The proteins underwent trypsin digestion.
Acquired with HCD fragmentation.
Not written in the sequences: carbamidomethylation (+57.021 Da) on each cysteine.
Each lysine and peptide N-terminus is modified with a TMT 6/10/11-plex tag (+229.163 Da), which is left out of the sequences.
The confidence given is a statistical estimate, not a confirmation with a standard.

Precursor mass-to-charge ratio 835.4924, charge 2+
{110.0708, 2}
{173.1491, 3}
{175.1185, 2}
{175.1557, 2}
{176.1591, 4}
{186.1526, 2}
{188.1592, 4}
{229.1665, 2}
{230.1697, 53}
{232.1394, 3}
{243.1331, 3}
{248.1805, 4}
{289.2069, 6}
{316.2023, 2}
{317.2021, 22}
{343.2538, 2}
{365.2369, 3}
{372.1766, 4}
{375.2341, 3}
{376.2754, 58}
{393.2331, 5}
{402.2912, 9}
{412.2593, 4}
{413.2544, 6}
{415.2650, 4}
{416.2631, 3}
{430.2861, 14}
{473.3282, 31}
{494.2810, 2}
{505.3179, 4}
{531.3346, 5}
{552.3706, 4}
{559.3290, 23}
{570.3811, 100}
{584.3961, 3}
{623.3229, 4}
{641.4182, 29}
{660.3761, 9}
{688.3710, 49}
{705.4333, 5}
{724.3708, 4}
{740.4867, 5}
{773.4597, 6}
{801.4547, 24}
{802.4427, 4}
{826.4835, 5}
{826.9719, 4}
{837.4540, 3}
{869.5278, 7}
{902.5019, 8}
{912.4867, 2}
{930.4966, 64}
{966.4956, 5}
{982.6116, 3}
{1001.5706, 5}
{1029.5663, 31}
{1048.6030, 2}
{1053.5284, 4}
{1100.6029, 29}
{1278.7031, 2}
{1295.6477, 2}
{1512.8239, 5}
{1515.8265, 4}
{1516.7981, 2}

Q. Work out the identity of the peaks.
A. 376.2754 (y1), 473.3282 (y2), 570.3811 (y3), 641.4182 (y4), 740.4867 (y5), 869.5278 (y6), 982.6116 (y7), 317.2021 (b1), 430.2861 (b2), 559.3290 (b3), 688.3710 (b4), 801.4547 (b5), 930.4966 (b6), 1029.5663 (b7), 1100.6029 (b8), 552.3706 (y3-H2O), 912.4867 (b6-H2O), 289.2069 (a1), 402.2912 (a2), 531.3346 (a3), 660.3761 (a4), 773.4597 (a5), 902.5019 (a6), 1001.5706 (a7), 826.4835 (precursor-H2O++), 826.9719 (precursor-NH3++), 243.1331 (int IE), 372.1766 (int IEE), 230.1697 (cleaved tag)

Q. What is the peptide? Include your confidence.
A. SIEEIEVAPPK
Confidence in the match: 0.99
Lower-ranked matches: none in contention

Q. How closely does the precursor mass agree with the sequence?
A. The deviation from the calculated m/z of 835.4925 is -0.1 ppm.

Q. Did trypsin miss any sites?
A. The peptide contains none.

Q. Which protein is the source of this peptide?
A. All-trans-retinol dehydrogenase [NAD(+)] ADH7 (ADH7, P40394, Homo sapiens), residues 35 to 45 (not unique: other genes encoding it, 3).